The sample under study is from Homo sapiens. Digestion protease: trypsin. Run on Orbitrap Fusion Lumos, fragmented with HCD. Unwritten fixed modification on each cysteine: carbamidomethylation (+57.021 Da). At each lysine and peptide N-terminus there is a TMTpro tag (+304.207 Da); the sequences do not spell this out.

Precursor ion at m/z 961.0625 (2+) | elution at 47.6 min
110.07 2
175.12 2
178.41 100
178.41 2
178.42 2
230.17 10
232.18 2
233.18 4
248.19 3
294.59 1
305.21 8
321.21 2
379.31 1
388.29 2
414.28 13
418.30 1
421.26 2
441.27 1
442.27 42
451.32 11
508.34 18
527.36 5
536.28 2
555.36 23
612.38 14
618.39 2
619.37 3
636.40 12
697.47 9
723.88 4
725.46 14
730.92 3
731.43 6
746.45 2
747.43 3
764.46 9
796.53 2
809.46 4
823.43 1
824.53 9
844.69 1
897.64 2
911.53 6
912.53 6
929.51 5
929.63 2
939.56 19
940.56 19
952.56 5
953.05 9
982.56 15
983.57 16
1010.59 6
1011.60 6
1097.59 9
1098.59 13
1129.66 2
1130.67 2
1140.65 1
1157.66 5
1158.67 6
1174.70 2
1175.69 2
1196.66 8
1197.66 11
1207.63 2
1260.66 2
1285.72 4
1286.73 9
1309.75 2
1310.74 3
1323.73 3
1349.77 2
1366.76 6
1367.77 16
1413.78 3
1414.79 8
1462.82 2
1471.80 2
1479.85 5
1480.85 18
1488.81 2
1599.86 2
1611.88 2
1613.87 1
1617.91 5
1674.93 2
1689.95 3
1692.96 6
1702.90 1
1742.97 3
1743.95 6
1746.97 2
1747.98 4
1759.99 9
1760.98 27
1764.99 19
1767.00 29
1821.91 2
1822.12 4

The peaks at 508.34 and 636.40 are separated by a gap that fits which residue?
The residue matching the gap of 128.06 is glutamine (Q), residue mass 128.06.

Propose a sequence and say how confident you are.
  HLGIVDAFQQGK (0.99)

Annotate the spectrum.
110.07: imm. H; 305.21: tag ion; 414.28: a1; 442.27: b1; 451.32: y1; 508.34: y2; 527.36: a2; 555.36: b2; 612.38: b3; 618.39: y3-H2O; 619.37: y3-NH3; 636.40: y3; 697.47: a4; 725.46: b4; 731.43: y11-H2O++; 746.45: y4-H2O; 747.43: y4-NH3; 764.46: y4; 796.53: a5; 824.53: b5; 911.53: y5; 912.53: y5 isotope; 939.56: b6; 940.56: b6 isotope; 982.56: y6; 983.57: y6 isotope; 1010.59: b7; 1011.60: b7 isotope; 1097.59: y7; 1129.66: a8; 1130.67: a8 isotope; 1157.66: b8; 1158.67: b8 isotope; 1196.66: y8; 1197.66: y8 isotope; 1285.72: b9; 1309.75: y9; 1366.76: y10; 1413.78: b10; 1462.82: y11-NH3; 1479.85: y11